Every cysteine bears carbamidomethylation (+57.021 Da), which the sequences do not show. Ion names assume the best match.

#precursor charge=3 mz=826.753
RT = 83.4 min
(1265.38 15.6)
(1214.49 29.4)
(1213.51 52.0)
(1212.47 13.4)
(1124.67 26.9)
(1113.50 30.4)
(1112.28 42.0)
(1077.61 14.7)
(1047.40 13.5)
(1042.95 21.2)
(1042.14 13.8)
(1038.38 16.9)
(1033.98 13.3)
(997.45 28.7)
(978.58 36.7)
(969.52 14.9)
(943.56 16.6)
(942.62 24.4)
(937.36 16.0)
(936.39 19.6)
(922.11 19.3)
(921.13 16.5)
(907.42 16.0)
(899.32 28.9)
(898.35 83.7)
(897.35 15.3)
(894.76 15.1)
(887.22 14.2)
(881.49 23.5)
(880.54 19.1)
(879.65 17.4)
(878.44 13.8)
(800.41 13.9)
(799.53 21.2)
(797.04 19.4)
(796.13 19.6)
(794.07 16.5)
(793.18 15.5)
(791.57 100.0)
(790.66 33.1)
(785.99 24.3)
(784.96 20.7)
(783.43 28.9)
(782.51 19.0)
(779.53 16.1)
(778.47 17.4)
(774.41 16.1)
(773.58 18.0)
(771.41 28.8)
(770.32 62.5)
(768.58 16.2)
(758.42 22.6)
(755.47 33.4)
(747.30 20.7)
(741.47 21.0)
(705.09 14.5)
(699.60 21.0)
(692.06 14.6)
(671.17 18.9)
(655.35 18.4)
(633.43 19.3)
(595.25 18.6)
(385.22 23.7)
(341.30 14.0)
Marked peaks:
mz,ion
595.25,b5
633.43,b11(2+)
655.35,y6
741.47,b13(2+)
770.32,y7
771.41,y7 isotope
790.66,b14(2+)
898.35,y8
899.32,y8 isotope
907.42,b8
942.62,y17(2+)
969.52,b17(2+)
997.45,y9
1038.38,b9
1124.67,y20(2+)
1213.51,y11
1214.49,y11 isotope
Candidates:
1. TEIDK[Label:13C(6)15N(2)]PSQMQVTDVQDNSISVK[Label:13C(6)15N(2)], 99%
Modifications: a heavy SILAC label on K5 and a heavy SILAC label on K22; Elemental formula: C90[13C]12H172N24[15N]4O40S; Backbone bonds with an ion: 10 of 21; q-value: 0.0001; Protein match: Fibronectin (FN1, P02751); Protein positions: 1631-1652; Organism: Homo sapiens; Observed mass: 2477.237 Da; Stretches of unproven order: T1-E2, I3-K5, P6-Q8, Q10-V11, T12-D13, S18-K22

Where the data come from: Species: Homo sapiens. Recorded for this sample: strain: RPE-1; material: cell lysate; extract: GFP nanotrap immunoprecipitation; silac channels: GFP (light), GFP-SNX3 (medium), GFP-SNX12 (heavy). The digesting enzyme was trypsin. The fragmentation method was CID, and the measurements were made on LTQ Orbitrap Velos. Fragment tolerance: 0.5 m/z.